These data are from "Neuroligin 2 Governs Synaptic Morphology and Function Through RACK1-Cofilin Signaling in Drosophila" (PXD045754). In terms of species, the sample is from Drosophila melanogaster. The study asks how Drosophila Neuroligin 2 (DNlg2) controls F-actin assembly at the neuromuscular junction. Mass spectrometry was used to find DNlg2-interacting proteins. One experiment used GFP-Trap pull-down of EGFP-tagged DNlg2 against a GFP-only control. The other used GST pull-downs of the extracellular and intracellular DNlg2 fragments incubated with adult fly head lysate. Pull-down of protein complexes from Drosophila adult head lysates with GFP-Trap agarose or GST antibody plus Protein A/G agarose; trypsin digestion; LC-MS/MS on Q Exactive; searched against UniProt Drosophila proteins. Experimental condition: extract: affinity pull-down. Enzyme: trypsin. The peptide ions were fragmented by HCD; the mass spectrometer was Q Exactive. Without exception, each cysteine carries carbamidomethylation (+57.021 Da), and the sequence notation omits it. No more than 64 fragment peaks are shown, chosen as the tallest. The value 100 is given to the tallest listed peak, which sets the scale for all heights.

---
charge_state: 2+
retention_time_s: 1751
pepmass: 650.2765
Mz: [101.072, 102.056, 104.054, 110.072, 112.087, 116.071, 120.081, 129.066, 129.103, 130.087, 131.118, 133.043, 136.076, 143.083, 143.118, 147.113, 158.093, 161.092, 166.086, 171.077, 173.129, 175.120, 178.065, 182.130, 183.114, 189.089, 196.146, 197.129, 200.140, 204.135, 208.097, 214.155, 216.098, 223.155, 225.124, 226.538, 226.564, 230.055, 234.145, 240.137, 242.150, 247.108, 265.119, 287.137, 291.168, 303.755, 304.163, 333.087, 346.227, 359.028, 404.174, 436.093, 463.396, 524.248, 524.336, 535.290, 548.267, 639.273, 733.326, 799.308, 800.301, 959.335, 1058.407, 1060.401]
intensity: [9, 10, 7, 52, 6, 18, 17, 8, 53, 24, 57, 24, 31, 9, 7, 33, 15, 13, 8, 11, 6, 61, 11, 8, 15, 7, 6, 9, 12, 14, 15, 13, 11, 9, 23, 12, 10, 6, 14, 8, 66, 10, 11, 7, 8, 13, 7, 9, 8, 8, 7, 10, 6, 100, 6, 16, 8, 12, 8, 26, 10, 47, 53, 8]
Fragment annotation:
175.120  y1 +R
304.163  y2 +E
524.248  y4 +GY
639.273  y5 +D
799.308  y6 +C
959.335  y7 +C
1058.407  y8 +V
242.150  b2 +IQ
158.093  y1-NH3
287.137  y2-NH3
225.124  b2-NH3
214.155  a2
333.087  int CDG
101.072  imm Q
102.056  imm E
112.087  imm R-NH3
133.043  imm C(cam)
136.076  imm Y
Putative peptide: IQVCCDGYER 99%
Modified residues: only the fixed ones; Molecular formula: C52H82N16O19S2; Calculated monoisotopic mass: 1298.5384 Da; Bonds covered: 7 of 9; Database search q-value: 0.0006; Organism: Drosophila melanogaster; Order taken from the database: I1-Q2, G7-Y8